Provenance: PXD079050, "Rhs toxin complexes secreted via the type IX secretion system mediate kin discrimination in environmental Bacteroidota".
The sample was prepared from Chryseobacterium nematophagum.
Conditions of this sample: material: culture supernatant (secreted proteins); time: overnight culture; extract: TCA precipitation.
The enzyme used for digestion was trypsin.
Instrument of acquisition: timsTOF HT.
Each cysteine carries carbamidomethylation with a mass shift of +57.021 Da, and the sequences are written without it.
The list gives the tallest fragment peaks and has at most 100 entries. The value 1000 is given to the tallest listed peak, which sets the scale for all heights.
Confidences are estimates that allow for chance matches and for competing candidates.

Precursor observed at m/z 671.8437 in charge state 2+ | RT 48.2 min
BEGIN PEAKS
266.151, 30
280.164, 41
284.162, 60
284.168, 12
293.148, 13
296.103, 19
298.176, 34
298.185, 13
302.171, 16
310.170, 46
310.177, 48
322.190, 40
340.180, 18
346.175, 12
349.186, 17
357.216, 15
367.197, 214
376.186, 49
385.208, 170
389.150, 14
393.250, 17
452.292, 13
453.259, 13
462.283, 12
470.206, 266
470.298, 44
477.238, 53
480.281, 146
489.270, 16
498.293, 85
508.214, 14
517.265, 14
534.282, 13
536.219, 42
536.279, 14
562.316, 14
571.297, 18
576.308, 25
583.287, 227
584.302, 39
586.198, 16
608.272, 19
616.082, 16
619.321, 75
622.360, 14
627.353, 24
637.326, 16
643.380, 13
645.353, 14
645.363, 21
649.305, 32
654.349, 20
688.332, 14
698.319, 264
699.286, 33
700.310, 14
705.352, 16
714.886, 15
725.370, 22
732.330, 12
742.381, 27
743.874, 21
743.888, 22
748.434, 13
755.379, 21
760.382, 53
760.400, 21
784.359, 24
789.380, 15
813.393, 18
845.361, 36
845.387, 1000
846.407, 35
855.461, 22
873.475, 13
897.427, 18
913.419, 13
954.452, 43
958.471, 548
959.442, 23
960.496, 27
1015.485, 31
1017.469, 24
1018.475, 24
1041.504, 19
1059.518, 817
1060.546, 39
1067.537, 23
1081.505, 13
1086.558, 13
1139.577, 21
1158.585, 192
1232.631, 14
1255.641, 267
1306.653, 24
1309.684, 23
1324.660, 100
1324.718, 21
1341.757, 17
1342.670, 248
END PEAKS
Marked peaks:
y2 +YK: 310.177
y3 +C: 470.206
y4 +I: 583.287
y5 +D: 698.319
y6 +F: 845.387
y7 +I: 958.471
y8 +T: 1059.518
y9 +V: 1158.585
y10 +P: 1255.641
b3 +SPV: 284.162
b4 +T: 385.208
b5 +I: 498.293
b6 +F: 645.363
b7 +D: 760.382
b8 +I: 873.475
y2-NH3: 293.148
y8-H2O: 1041.504
y10-H2O^2: 619.321
b3-H2O: 266.151
b4-H2O: 367.197
b5-H2O: 480.281
b6-H2O: 627.353
b7-H2O: 742.381
b8-H2O: 855.461
b9-H2O: 1015.485
a4: 357.216
a5: 470.298
precursor: 1342.670
internal PVT-H2O: 280.164
internal PVT: 298.176
internal IFD: 376.186
internal DIC: 389.150
internal TIFD: 477.238
internal IFDI: 489.270
internal FDIC: 536.219
Proposed sequence: SPVTIFDICYK
Estimated confidence: 99%
Modifications: only the fixed ones | Monoisotopic mass: 1341.6639 Da | Mass error: +6.7 ppm | Intensity explained: 79% | Cleavages seen: 9 of 10 | Protein match: Phosphoribosylaminoimidazole-succinocarboxamide synthase (purC, A0A3M7TIC6) | Location: 113-123 | Neutral mass: 1341.673 Da | Order not fixed by the main ion series: Y10-K11